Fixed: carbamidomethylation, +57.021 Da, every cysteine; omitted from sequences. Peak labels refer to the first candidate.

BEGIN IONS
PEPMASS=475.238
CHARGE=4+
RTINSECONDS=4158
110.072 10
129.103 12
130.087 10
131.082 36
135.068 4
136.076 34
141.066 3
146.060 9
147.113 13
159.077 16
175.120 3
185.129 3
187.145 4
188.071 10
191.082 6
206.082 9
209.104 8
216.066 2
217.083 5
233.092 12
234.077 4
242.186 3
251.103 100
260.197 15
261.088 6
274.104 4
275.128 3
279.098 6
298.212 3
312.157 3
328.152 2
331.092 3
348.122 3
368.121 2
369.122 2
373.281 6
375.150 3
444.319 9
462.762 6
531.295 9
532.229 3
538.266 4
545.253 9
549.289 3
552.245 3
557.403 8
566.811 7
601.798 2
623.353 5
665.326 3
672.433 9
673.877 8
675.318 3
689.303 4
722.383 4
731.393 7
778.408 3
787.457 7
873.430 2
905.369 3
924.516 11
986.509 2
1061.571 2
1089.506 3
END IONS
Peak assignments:
147.113 y_1
260.197 y_2
373.281 y_3
187.145 y_3++
444.319 y_4
557.403 y_5
672.433 y_6
787.457 y_7
924.516 y_8
462.762 y_8++
1061.571 y_9
531.295 y_9++
566.811 y_10++
623.353 y_11++
673.877 y_12++
731.393 y_13++
279.098 b_2
129.103 y_1-H2O
130.087 y_1-NH3
242.186 y_2-H2O
722.383 y_13-H2O++
261.088 b_2-H2O
348.122 b_3-H2O
251.103 a_2
131.082 internal SA-CO
141.066 internal SA-H2O
159.077 internal SA
185.129 internal LA
209.104 internal AH
217.083 internal DT
274.104 internal SAD
275.128 internal HH
298.212 internal IAL
368.121 internal HN(deam)D
375.150 internal SADT
110.072 immonium H
136.076 immonium Y
Peptide: DYSADTLAHHN(deam)DIALLK
Estimated confidence: secure
Explained intensity: 77%
Cleavages seen: 14 of 16
From protein: Urokinase-type plasminogen activator (PLAU, P00749)
Organism: Homo sapiens

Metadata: Organism: Homo sapiens. Enzyme: trypsin. Fragmentation: HCD.